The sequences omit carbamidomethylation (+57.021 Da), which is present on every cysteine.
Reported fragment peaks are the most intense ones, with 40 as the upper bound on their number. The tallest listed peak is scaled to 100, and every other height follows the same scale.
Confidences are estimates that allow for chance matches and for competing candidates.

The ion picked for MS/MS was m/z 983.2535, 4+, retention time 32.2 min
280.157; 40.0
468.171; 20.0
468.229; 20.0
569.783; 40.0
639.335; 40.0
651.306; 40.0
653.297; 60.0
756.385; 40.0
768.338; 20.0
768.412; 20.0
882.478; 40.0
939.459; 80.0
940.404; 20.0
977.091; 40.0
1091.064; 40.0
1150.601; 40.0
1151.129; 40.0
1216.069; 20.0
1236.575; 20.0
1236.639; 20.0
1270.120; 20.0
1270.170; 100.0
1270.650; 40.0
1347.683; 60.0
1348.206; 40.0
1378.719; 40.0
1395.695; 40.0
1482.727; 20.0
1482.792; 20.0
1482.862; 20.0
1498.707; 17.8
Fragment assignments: {"651.306": "y5", "1395.695": "y12", "882.478": "y16++", "1347.683": "y27++", "939.459": "b9", "1236.639": "b12 +PTV"}
Putative peptide: QGVYHSPGLPTVGVNSSASDAAALLAASTDLTVKPSYER
Posterior probability: 60%
Observed mass: 3928.985 Da

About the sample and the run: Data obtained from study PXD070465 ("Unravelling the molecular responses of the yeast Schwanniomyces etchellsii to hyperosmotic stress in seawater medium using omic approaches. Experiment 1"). Sample details: organism: Schwanniomyces etchellsii; strain: CECT 11406; material: yeast cells. The protease here was trypsin. Run on TripleTOF 6600+.